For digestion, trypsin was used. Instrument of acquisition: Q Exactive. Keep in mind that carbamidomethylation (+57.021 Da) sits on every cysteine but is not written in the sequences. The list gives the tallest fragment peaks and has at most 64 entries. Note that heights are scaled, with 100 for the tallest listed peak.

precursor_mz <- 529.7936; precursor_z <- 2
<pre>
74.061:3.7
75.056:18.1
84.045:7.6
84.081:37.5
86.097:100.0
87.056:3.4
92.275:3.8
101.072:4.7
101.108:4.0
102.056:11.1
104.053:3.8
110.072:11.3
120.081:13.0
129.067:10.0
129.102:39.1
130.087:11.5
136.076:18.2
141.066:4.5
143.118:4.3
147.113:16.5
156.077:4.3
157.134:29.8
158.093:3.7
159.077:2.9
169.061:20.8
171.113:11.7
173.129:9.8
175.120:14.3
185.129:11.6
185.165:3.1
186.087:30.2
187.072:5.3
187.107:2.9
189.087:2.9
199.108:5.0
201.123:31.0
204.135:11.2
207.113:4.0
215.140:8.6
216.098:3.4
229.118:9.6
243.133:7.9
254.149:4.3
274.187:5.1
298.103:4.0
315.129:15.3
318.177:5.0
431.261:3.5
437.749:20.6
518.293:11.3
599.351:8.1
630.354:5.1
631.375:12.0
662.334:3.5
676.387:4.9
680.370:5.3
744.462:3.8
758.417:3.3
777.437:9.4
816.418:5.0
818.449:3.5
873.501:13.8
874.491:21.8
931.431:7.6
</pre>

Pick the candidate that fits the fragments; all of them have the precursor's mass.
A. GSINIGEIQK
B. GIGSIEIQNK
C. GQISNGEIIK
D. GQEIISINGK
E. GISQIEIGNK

(D)
In terms of matched b and y ions, the counts are 1 for A, 2 for B, 3 for C, 10 for D and 4 for E.

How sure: confident
Fragment assignments: immonium L/I 86.097; y1-18 129.102; immonium K-17 84.081; b2 186.087; b2-17 169.061; y1 147.113; b3 315.129; y8 873.501; y6 631.375; y1-17 130.087; y5 518.293; y2 204.135; immonium E 102.056; immonium E-18 84.045; y3 318.177; immonium Q 101.072; b3-17 298.103; immonium K 101.108; y7 744.462; a2 158.093; y4 431.261; immonium N 87.056; y2-17 187.107